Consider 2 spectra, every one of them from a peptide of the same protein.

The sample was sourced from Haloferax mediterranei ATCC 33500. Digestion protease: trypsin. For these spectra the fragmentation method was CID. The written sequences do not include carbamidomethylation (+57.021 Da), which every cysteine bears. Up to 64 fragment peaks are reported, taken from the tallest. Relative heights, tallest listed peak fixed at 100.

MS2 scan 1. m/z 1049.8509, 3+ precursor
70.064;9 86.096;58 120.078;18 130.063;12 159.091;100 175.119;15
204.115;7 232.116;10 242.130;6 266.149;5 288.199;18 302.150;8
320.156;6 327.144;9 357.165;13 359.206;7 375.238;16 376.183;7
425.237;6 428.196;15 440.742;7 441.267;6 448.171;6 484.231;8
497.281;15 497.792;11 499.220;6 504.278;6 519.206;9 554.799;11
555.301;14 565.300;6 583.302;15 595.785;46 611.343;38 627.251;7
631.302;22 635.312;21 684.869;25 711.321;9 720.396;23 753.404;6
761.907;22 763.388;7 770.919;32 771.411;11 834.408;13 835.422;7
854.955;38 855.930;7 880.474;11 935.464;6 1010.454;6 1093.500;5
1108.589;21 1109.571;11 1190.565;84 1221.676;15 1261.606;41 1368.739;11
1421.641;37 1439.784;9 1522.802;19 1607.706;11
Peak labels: 175.119 y1, 288.199 y2, 375.238 y3, 504.278 y4, 635.312 y5, 763.388 y6, 834.408 y7, 1093.500 y9, 1190.565 y10, 595.785 y10²⁺, 1261.606 y11, 631.302 y11²⁺, 1421.641 y12, 711.321 y12²⁺, 1607.706 y13, 425.237 b4, 583.302 b6, 880.474 b9, 1108.589 b11, 1221.676 b12, 1368.739 b13, 1439.784 b14, 565.300 b6-H2O, 1522.802 b15-H2O, 428.196 int(APCV), 441.267 int(VLDL), 70.064 imm. P, 86.096 imm. L/I, 159.091 imm. W
Top hit: VPVEGTPTVLDLFATWCAPCVAQMESLR
Estimated probability: 98%

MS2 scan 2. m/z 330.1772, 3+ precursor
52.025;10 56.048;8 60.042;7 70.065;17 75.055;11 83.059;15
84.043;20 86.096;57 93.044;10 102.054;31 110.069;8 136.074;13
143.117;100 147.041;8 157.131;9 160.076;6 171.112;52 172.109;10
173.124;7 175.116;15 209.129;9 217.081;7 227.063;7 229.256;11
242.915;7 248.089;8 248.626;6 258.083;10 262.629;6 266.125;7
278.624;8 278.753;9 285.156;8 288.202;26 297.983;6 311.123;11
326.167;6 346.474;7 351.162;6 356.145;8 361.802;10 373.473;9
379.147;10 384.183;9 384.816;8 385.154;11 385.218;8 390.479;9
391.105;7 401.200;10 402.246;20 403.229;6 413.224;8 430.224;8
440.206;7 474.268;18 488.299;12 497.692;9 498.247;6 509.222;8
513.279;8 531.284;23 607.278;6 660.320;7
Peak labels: 175.116 y1, 288.202 y2, 402.246 y3, 531.284 y4, 660.320 y5, 171.112 b2, 385.218 y3-NH3, 513.279 y4-H2O, 440.206 b5-H2O, 143.117 a2, 401.200 int(LASE), 84.043 imm. E-H2O, 86.096 imm. L/I, 102.054 imm. E
Top hit: GLASEENLR
Estimated probability: 90%

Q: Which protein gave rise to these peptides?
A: Thioredoxin (trxA, I3R404).

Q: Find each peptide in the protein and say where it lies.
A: VPVEGTPTVLDLFATWCAPCVAQMESLR (73-100), GLASEENLR (177-185).

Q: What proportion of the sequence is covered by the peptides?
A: In residues: 37 of 192, or 19%.